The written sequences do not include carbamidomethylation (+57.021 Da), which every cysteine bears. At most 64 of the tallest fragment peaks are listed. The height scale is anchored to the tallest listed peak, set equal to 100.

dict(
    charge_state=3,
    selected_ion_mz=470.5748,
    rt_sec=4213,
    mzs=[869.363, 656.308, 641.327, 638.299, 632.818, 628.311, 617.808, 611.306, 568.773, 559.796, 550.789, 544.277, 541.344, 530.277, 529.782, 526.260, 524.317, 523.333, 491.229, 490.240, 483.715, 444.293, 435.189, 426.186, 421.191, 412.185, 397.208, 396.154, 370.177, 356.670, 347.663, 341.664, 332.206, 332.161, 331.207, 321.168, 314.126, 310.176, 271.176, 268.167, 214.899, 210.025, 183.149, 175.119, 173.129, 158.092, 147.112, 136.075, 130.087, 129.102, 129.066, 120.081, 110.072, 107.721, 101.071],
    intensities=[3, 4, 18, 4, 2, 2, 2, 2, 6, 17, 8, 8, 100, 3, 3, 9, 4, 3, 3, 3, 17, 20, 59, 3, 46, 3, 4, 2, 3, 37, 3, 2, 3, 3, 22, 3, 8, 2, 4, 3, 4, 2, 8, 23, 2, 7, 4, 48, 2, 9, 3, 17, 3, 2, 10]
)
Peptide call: GAYPLSIEPIGVR + a calcium ion in place of two protons (+37.947 Da) (site open)
Posterior probability: 0.90
Taxon: Homo sapiens | Precursor neutral mass: 1408.703 Da
Peak assignments: a2 (101.071) | b2 (129.066) | immonium Y (136.075) | y1-NH3 (158.092) | y1 (175.119) | internal PIG (268.167) | y5 2+ (271.176) | y3 (331.207) | internal AYP (332.161) | y4 (444.293) | y5-NH3 (524.317) | y5 (541.344) | y10-H2O 2+ (550.789) | y10 2+ (559.796) | y11-NH3 2+ (632.818) | y11 2+ (641.327) | b8 (869.363)

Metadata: Derived from Homo sapiens. Sample details: material: depleted plasma; treatment: adalimumab; clinical group: axial spondyloarthritis, non-responder. Protein digestion was performed with trypsin. Spectra were acquired on Q Exactive HF.